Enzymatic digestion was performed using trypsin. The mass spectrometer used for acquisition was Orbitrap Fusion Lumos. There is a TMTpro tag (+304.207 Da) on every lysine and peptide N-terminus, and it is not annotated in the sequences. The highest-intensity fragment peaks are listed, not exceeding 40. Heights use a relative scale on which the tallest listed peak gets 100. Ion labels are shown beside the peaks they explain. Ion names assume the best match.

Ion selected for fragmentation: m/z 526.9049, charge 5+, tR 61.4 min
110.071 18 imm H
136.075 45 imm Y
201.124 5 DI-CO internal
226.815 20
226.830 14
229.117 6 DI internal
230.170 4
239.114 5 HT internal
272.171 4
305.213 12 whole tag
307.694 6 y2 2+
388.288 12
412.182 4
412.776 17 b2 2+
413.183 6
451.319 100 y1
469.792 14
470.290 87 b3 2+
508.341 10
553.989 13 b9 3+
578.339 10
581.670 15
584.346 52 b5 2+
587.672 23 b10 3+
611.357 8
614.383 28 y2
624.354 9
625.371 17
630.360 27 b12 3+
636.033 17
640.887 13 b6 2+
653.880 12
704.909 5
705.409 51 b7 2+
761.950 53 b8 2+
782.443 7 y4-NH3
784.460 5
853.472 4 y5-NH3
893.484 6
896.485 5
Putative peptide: SKDIDIELHTAGQYK, probability 99%
PTMs: only the fixed ones
Chemical formula: C99[13C]21H195N23[15N]6O35
Error: -0.6 ppm
Matched intensity: 74%
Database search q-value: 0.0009
Measured neutral mass: 2629.488 Da